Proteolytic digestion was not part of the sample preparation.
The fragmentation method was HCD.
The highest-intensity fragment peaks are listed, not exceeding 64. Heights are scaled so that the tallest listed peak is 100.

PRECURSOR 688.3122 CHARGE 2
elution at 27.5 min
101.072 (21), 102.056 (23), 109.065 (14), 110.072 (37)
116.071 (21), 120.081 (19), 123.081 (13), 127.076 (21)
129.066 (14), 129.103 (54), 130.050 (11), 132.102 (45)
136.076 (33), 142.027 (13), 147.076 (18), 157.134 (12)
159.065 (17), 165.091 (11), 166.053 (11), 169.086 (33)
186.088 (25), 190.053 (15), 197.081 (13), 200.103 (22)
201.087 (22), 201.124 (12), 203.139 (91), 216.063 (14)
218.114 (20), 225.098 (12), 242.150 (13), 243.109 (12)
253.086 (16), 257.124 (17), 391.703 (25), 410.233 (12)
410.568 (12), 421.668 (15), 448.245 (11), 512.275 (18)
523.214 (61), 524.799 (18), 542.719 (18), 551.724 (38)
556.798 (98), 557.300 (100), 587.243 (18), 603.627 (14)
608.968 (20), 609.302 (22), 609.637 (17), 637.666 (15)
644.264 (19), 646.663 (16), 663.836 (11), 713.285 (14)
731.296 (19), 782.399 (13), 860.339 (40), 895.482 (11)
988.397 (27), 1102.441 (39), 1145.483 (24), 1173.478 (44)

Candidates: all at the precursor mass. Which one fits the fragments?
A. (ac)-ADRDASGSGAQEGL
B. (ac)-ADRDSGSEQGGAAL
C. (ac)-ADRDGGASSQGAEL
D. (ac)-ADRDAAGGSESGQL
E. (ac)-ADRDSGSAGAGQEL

(ac)-ADRDSGSEQGGAAL (B). Matches among the b and y ions: 1 for A, 11 for B, 1 for C, 1 for D and 4 for E.

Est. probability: 0.99
Peak labels:
| m/z | ion |
|---|---|
| 101.072 | imm(Q) |
| 102.056 | imm(E) |
| 132.102 | y1 |
| 186.088 | int. GGA |
| 200.103 | int. GAA |
| 201.087 | a2 |
| 203.139 | y2 |
| 243.109 | int. QGG |
| 257.124 | int. GGAA |
| 421.668 | b8-18(2+) |
| 523.214 | b10(2+) |
| 542.719 | b11-18(2+) |
| 551.724 | b11(2+) |
| 587.243 | b5 |
| 644.264 | b6 |
| 713.285 | b7-18 |
| 731.296 | b7 |
| 860.339 | b8 |
| 988.397 | b9 |
| 1102.441 | b11 |
| 1145.483 | a12 |
| 1173.478 | b12 |